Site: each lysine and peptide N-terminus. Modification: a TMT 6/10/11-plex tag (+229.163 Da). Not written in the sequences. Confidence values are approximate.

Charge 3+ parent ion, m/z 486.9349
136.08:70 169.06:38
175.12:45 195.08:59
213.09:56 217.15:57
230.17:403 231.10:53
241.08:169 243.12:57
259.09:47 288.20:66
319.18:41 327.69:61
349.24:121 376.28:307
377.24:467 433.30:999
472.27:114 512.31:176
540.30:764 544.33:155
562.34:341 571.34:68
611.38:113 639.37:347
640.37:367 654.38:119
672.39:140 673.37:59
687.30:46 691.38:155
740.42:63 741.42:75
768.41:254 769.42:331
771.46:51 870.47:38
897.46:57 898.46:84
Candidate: FYVEEEGK
P(correct): 0.99
Modifications: only the fixed ones | Calculated monoisotopic mass: 1457.7808 Da | Precursor error: +1.4 ppm | Backbone bonds with an ion: 7 of 7 | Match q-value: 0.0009 | Organism: Drosophila melanogaster | Precursor neutral mass: 1457.783 Da | Residues the ladder does not order: none
Fragment matches: 136.08 -> imm Y, 217.15 -> y(2) 2+, 230.17 -> cleaved tag, 231.10 -> int. EE-CO, 241.08 -> int. EE-H2O, 259.09 -> int. EE, 349.24 -> a(1), 376.28 -> y(1), 377.24 -> b(1), 433.30 -> y(2), 512.31 -> a(2), 540.30 -> b(2), 544.33 -> y(3)-H2O, 562.34 -> y(3), 611.38 -> a(3), 639.37 -> b(3), 673.37 -> y(4)-H2O, 691.38 -> y(4), 740.42 -> a(4), 768.41 -> b(4), 897.46 -> b(5)

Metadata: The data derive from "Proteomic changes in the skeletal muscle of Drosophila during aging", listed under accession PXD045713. The sample is from Drosophila melanogaster. Protease: trypsin. Instrument: Orbitrap Fusion, HCD.